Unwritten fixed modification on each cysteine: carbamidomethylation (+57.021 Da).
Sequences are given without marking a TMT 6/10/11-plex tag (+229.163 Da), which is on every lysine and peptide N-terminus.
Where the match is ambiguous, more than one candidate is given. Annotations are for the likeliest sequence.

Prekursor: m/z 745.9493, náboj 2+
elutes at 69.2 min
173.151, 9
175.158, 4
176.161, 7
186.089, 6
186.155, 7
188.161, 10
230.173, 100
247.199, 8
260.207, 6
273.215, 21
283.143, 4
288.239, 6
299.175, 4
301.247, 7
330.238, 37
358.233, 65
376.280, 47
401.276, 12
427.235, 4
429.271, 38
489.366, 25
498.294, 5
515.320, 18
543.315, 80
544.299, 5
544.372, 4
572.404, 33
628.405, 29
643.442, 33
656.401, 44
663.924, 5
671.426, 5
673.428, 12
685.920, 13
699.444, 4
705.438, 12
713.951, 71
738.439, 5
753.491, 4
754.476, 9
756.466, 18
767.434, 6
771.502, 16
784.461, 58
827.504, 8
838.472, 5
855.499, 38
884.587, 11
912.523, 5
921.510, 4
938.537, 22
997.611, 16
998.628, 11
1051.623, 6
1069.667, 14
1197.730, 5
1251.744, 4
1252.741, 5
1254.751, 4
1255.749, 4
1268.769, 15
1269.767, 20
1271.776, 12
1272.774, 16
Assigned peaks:
376.280,y1
489.366,y2
358.233,b1
429.271,b2
543.315,b3
656.401,b4
784.461,b5
855.499,b6
572.404,y3-CH4SO
643.442,y4-CH4SO
771.502,y5-CH4SO
884.587,y6-CH4SO
998.628,y7-CH4SO
1069.667,y8-CH4SO
767.434,b5-NH3
838.472,b6-NH3
938.537,b7-CH4SO
1051.623,b8-CH4SO
330.238,a1
401.276,a2
515.320,a3
628.405,a4
756.466,a5
827.504,a6
713.951,precursor-CH4SO^2+
186.089,int(AN)
299.175,int(ANL)
427.235,int(ANLQ)
230.173,intact tag
Putative peptide: QANLQAM[Oxidation]IK [0.99]
Mods: oxidation on M7 | Monoisotopic mass: 1489.8692 Da | Error: +9.9 ppm | Backbone bonds with an ion: 8 of 8 | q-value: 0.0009 | From protein: DNA-directed RNA polymerase subunit beta' (rpoC, Q250N9) | Protein positions: 536-544 | Measured neutral mass: 1489.884 Da | Stretches of unproven order: none

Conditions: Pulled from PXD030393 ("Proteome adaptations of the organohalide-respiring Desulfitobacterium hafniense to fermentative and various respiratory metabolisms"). The material is from Desulfitobacterium hafniense DCB-2. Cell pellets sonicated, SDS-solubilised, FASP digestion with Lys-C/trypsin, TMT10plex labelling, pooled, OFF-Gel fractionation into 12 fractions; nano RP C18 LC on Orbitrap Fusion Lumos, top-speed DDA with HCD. Experimental condition: strain: DCB-2; material: cells; extract: OFF-Gel peptide fraction; fraction: 12. The digest was prepared with trypsin. Mass spectrometer: Orbitrap Fusion Lumos. Fragmentation method: HCD.